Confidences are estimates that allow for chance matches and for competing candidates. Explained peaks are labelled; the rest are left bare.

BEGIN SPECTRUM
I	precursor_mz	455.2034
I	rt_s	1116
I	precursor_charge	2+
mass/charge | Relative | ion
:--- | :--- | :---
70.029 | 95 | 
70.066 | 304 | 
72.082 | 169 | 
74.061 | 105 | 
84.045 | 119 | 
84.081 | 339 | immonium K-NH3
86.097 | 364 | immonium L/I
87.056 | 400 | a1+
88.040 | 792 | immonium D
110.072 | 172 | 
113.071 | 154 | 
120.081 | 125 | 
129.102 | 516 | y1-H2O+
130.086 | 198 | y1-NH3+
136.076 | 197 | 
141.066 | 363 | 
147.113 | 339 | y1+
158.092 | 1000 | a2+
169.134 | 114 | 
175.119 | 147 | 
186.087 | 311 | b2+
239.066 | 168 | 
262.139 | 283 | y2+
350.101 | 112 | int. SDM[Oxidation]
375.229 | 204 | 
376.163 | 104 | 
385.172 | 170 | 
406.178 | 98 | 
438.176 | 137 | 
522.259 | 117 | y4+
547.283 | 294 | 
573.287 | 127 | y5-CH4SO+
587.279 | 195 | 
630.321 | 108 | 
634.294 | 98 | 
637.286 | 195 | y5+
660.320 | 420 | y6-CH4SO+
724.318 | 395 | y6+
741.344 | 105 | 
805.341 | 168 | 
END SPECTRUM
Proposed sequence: NASDM[Oxidation]IDK (confident)
Formula: C35H60N10O16S
Calculated mass: 908.3909 Da
Mass error: +1.4 ppm
Share of listed intensity explained: 60%
Backbone bonds with an ion: 5 of 7
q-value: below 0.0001
From protein: ATP synthase F(1) complex subunit gamma, mitochondrial (Atp5f1c, Q91VR2)
Protein positions: 263-270
Precursor neutral mass: 908.392 Da
Order taken from the database: N1-A2, M5-I6

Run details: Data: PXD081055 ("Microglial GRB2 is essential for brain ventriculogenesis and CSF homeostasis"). The sample was prepared from Mus musculus. Experimental condition: material: whole brain; genotype: microglia-specific Grb2 knockout (Cx3cr1-Cre Grb2 fl/fl); health: hydrocephalus. Proteolysis was carried out with trypsin. Fragmentation: HCD; instrument: Q Exactive Plus.